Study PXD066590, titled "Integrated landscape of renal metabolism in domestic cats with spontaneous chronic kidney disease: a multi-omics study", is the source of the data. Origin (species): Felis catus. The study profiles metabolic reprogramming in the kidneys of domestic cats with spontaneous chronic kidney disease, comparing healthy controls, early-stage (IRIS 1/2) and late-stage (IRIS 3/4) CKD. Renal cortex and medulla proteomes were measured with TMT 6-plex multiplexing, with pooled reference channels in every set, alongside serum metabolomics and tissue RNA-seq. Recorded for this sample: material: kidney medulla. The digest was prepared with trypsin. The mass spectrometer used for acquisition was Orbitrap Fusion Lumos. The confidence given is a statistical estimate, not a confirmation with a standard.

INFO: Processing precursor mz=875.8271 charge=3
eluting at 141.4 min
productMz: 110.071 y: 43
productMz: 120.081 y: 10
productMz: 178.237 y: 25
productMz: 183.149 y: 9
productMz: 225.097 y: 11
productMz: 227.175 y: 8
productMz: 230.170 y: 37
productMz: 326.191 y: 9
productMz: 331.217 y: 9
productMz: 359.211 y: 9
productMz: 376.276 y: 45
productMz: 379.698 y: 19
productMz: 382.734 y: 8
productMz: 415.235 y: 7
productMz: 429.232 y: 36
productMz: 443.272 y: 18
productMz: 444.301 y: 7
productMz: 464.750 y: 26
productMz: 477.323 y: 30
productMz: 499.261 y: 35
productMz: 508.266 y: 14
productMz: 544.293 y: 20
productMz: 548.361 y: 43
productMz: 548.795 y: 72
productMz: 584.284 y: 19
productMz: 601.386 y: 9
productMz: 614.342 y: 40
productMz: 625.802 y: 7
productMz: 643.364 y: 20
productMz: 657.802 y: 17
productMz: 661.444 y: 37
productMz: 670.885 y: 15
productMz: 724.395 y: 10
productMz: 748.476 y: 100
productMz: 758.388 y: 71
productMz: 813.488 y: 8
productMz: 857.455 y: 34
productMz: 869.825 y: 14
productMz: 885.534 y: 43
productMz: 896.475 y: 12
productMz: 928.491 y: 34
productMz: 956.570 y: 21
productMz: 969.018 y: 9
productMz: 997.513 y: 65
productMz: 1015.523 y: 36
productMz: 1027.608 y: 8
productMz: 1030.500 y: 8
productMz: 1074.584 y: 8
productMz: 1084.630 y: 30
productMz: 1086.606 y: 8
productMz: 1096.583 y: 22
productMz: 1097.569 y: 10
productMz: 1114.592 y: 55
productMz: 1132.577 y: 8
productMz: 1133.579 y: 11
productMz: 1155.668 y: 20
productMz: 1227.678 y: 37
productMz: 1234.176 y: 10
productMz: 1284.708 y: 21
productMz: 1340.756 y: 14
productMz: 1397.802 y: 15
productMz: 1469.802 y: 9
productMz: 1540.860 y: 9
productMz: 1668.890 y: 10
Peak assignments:
mz,ion
376.28,y1
477.32,y2
548.36,y3
661.44,y4
748.48,y5
885.53,y6
443.27,y6²⁺
956.57,y7
1027.61,y8
1084.63,y9
1155.67,y10
1284.71,y11
1397.80,y12
359.21,b1
544.29,b3
643.36,b4
758.39,b5
857.46,b6
928.49,b7
1015.52,b8
1114.59,b9
1227.68,b10
1340.76,b11
1469.80,b12
1668.89,b15
1074.58,b20²⁺
997.51,b8-H2O
1096.58,b9-H2O
1097.57,b9-NH3
331.22,a1
225.10,int(HS)
227.18,int(LL)
110.07,imm. H
230.17,tag ion
Shortlist:
- [+229.1629]-EGQVDVASVLLEAGAAHSLATK[+229.1629] picked at isotope +1 (90%)
PTMs: a TMT 6/10/11-plex tag on the N-terminus and a TMT 6/10/11-plex tag on K22
Formula: C109[13C]8H196N28[15N]2O37
Precursor neutral mass: 2624.459 Da (M+1 peak)